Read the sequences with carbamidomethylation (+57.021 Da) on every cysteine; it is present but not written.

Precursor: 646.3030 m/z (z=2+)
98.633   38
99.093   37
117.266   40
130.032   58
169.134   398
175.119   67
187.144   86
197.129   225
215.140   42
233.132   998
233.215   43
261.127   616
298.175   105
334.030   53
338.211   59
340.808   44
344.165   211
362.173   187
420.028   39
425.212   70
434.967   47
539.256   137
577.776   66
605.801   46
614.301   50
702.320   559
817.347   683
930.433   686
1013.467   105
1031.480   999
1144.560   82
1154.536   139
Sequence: M[+15.9949]LTIDYNSYR (prob. 99%)
Mods: oxidation on M1
Error: +0.0 ppm
Bond coverage: 8 of 9
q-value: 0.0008
Order not shown by the fragments: S8-Y9
Fragment annotation:
175.119: y1
425.212: y3
539.256: y4
702.320: y5
817.347: y6
930.433: y7
1031.480: y8
1144.560: y9
261.127: b2
362.173: b3
1013.467: y8-H2O
197.129: b2-CH4SO
298.175: b3-CH4SO
344.165: b3-H2O
233.132: a2
614.301: precursor-CH4SO++
187.144: internal LT-CO
215.140: internal LT

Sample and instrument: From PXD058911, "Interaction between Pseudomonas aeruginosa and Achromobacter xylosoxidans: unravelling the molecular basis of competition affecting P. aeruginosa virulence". The study covers Pseudomonas aeruginosa and Achromobacter xylosoxidans. The study examines how interaction with Achromobacter xylosoxidans reduces the virulence of Pseudomonas aeruginosa, using label-free proteomics. Proteins were run briefly into SDS-PAGE, excised as a single band, trypsin-digested, and the peptides analysed label-free by LC-MS/MS on a Q Exactive HF. The peptides come from proteins digested with trypsin. Instrument: Q Exactive HF.